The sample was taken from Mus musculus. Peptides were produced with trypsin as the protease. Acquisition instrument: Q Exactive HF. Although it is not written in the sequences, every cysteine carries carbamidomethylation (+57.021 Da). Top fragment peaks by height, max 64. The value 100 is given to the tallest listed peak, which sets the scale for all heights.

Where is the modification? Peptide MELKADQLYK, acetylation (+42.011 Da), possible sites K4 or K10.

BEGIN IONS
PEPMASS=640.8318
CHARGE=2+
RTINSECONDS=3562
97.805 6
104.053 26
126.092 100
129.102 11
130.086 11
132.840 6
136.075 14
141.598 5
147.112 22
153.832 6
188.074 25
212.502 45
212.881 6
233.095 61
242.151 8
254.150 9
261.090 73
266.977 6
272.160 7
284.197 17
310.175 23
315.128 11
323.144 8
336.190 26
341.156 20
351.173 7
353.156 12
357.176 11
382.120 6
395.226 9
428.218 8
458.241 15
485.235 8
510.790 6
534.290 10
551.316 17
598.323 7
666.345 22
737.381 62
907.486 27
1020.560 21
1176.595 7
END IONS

Ion(s) y(2) at 310.175, y(5) at 666.345 and y(6) at 737.381: match for K4, no match for K10. So it is K4: MELK(ac)ADQLYK.

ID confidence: near certain, 99%
Interpreted peaks:
147.112 → y(1) +K
310.175 → y(2) +Y
551.316 → y(4) +QL
666.345 → y(5) +D
737.381 → y(6) +A
907.486 → y(7) +K(ac)
1020.560 → y(8) +L
510.790 → y(8)++
261.090 → b(2) +ME
129.102 → y(1)-H2O
130.086 → y(1)-NH3
534.290 → y(4)-NH3
233.095 → a(2)
242.151 → internal K(ac)A
284.197 → internal LK(ac)
315.128 → internal ADQ
357.176 → internal K(ac)AD
485.235 → internal K(ac)ADQ
104.053 → immonium M
126.092 → immonium K(ac)-NH3
136.075 → immonium Y